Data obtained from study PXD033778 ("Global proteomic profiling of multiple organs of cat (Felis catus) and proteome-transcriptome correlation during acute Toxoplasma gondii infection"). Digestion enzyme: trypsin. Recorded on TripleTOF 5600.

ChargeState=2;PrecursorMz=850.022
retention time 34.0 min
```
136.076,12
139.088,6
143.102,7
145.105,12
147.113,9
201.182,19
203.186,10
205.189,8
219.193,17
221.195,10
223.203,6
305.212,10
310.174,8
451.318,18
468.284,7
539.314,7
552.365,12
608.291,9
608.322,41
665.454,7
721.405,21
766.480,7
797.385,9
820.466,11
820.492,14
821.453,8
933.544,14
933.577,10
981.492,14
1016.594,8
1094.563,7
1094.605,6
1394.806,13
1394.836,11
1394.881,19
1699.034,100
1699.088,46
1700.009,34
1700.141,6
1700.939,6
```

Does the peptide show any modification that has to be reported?
Yes. Modification list: an iTRAQ 8-plex tag on the N-terminus and an iTRAQ 8-plex tag on K10.

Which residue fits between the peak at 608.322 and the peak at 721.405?
Gap of 113.083 observed, consistent with residue mass 113.084 for leucine or isoleucine (L/I).

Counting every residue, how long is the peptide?
10 amino acid residues.

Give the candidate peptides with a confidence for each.
1. (+304.21)-TDSLVLTTLK(+304.21) (confidence 0.98)

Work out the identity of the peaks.
b3: 608.322
b4: 721.405
y1: 451.318
b6: 933.544
b5: 820.466
tag ion: 305.212
b7-H2O: 1016.594
y3: 665.454